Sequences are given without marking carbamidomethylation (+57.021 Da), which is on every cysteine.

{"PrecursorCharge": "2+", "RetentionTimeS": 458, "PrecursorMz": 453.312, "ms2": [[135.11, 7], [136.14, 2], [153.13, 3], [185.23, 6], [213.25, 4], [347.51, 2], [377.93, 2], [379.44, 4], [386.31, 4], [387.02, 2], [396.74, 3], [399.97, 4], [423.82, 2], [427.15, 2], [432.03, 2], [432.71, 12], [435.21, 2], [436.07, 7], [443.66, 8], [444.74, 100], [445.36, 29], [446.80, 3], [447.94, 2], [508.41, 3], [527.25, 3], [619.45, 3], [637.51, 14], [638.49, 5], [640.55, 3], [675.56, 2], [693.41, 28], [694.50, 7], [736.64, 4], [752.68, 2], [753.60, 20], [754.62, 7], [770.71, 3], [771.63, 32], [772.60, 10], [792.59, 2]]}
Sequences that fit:
1) K[+6.0201]K[+6.0201]EELLK[+6.0201] - 50%
2) K[+6.0201]K[+6.0201]EEIIK[+6.0201] - 50%
Precursor neutral mass: 904.609 Da
What each peak is under the best match: y1+ +K[+6.0201] = 153.13 | y3+ +LL = 379.44 | y4+ +E = 508.41 | y5+ +E = 637.51 | y6+ +K[+6.0201] = 771.63 | y6++ = 386.31 | b5+ = 640.55 | b6+ +L = 753.60 | y5-H2O+ = 619.45 | b6-NH3+ = 736.64 | precursor-H2O++ = 444.74 | y5+ isotope = 638.49 | y6+ isotope = 772.60

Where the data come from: Organism: Homo sapiens. The sample: strain: HCT116; material: cells; treatment: anti-FLAG immunoprecipitation (iChIP of p16INK4A locus). Proteolysis was carried out with trypsin. Peptides were fragmented with CID and the spectra were recorded on LTQ Orbitrap Velos. MS2 resolution: low (0.5 m/z tolerance).